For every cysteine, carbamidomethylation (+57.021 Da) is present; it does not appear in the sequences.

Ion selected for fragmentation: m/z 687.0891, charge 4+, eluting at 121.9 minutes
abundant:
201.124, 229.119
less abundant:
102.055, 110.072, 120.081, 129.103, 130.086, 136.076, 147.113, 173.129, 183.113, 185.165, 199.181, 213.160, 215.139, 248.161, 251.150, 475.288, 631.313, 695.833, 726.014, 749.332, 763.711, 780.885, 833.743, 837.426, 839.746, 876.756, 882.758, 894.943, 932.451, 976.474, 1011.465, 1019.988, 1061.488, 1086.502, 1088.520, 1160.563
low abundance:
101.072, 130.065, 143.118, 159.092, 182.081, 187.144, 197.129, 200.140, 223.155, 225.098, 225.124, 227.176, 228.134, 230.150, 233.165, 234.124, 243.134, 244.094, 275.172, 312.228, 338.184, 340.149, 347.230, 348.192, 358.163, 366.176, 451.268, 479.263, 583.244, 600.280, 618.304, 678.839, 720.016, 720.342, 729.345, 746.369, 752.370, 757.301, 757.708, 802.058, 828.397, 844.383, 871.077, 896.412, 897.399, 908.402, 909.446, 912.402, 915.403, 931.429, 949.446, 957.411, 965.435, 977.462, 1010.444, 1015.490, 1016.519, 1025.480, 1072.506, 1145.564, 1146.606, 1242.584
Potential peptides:
- VELDLHSYDLGIENRDATNDQVTK, 0.99
Theoretical neutral mass: 2744.3253 Da | Mass error: +0.7 ppm | Explained intensity: 59% | Bonds covered: 17 of 23 | From protein: Isocitrate dehydrogenase [NADP] cytoplasmic (IDH1, O75874) | Residues: 35-58 | Species: Homo sapiens | Neutral mass: 2744.327 Da | Order not fixed by the main ion series: N14-D20
Peak annotations: y1 147.113 | y2 248.161 | y3 347.230 | y4 475.288 | y11++ 631.313 | y12++ 695.833 | y13++ 752.370 | y14++ 780.885 | y15++ 837.426 | y16++ 894.943 | y17++ 976.474 | y18++ 1019.988 | y19++ 1088.520 | y19+++ 726.014 | y20+++ 763.711 | y21+++ 802.058 | y22+++ 839.746 | y23+++ 882.758 | b2 229.119 | b9 1072.506 | y1-H2O 129.103 | y1-NH3 130.086 | y2-H2O 230.150 | a2 201.124 | int QV-CO 200.140 | int EL-CO 215.139 | int LH-CO 223.155 | int HS 225.098 | int EL-H2O 225.124 | int QV 228.134 | int EL 243.134 | int EN 244.094 | int LH 251.150 | int LHS 338.184 | int ELD-H2O 340.149 | int ELD 358.163 | int DLH 366.176 | int LDLH 479.263 | Q immonium 101.072 | E immonium 102.055 | H immonium 110.072 | Y immonium 136.076

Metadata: The analysed material came from Homo sapiens. Experimental condition: method: Q Exactive, LC-MS/MS. The data were collected using HCD fragmentation.